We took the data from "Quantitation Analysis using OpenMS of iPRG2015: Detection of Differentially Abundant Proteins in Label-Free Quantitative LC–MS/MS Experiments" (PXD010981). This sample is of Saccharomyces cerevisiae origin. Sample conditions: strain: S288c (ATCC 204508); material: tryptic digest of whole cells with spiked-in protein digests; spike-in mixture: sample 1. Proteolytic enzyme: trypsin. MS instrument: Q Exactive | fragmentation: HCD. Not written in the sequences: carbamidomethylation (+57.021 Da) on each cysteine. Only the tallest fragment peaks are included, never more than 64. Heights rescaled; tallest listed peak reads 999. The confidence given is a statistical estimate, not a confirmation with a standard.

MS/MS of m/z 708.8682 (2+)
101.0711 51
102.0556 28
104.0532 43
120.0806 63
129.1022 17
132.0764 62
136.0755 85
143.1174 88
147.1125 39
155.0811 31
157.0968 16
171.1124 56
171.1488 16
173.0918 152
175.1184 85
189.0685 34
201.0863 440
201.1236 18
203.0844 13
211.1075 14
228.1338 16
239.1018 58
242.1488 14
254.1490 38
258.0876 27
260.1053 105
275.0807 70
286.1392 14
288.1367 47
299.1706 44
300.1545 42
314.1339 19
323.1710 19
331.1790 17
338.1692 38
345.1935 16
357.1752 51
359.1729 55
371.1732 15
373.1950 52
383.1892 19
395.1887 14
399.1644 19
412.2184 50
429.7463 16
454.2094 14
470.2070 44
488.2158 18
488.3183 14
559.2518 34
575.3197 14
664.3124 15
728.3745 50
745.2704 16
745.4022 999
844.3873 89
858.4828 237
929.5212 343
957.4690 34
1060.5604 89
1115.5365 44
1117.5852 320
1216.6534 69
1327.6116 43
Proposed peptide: AEVGMALPCLTVR
Estimated probability: 0.99
Modifications: only the fixed ones | Molecular formula: C60H105N17O18S2 | Calculated monoisotopic mass: 1415.7265 Da | Bonds covered: 8 of 12 | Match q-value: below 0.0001 | Observed mass: 1415.722 Da | Stretches of unproven order: A1-E2, P8-C9, L10-V12
Peak assignments:
| m/z | ion |
|---|---|
| 102.0556 | immonium E |
| 104.0532 | immonium M |
| 129.1022 | int VG-CO |
| 157.0968 | int VG |
| 173.0918 | a2+ |
| 175.1184 | y1+ |
| 189.0685 | int GM |
| 201.0863 | b2+ |
| 201.1236 | int TV |
| 203.0844 | int MA |
| 258.0876 | int PC |
| 260.1053 | int GMA |
| 286.1392 | int EVG |
| 288.1367 | int VGM |
| 300.1545 | b3+ |
| 357.1752 | b4+ |
| 359.1729 | int VGMA |
| 371.1732 | int LPC |
| 429.7463 | y7++ |
| 470.2070 | b5-H2O+ |
| 488.2158 | b5+ |
| 488.3183 | y4+ |
| 559.2518 | b6+ |
| 728.3745 | y6-NH3+ |
| 745.4022 | y6+ |
| 858.4828 | y7+ |
| 929.5212 | y8+ |
| 1060.5604 | y9+ |
| 1117.5852 | y10+ |
| 1216.6534 | y11+ |